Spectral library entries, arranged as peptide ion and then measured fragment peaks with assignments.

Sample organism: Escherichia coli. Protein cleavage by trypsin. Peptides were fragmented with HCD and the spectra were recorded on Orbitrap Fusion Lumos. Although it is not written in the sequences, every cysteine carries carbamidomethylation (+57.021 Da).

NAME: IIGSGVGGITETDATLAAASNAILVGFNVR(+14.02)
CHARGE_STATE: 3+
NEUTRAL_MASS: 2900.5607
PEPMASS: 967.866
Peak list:
178.29 (0.56)
189.14 (0.06) y1
199.18 (0.05) a2
201.12 (0.07)
229.12 (0.10)
242.19 (0.16)
244.17 (0.07)
288.20 (0.06) y2
358.16 (0.17)
402.25 (0.14) y3
457.23 (0.07)
527.32 (0.13) b6
549.32 (0.25) y4
606.34 (0.93) y5
641.36 (0.06) b8
677.85 (0.10)
686.85 (0.11)
705.41 (0.50) y6
734.39 (0.20)
743.40 (0.08)
754.45 (0.14) b9
778.91 (0.28)
814.43 (0.19)
818.49 (0.50) y7
849.95 (0.18)
873.43 (0.06)
893.47 (0.08)
931.57 (0.52) y8
962.19 (0.09) p-NH3^3
986.01 (1.00)
1002.61 (0.18) y9
1007.54 (0.10)
1008.04 (0.33)
1034.54 (0.08)
1042.55 (0.23)
1043.05 (0.34)
1057.58 (0.09)
1058.08 (0.18)
1090.59 (0.05)
1099.09 (0.15)
1099.59 (0.27)
1116.66 (0.18) y10
1122.10 (0.10)
1122.60 (0.19) y22-NH3^2
1148.63 (0.19)
1177.64 (0.08)
1186.62 (0.07)
1187.12 (0.26)
1200.62 (0.06) b13
1203.69 (0.33) y11
1217.57 (0.06)
1222.14 (0.17)
1222.64 (0.34)
1271.66 (0.07) b14
1274.72 (0.19) y12
1345.76 (0.14) y13
1354.69 (0.13) b15-H2O
1372.70 (0.12) b15
1416.80 (0.08) y14
1485.79 (0.06) b16
1534.76 (0.06)
1556.82 (0.06) b17
1557.82 (0.06) b17 13C
1627.86 (0.07) b18
Assignment confidence: fairly confident, 90%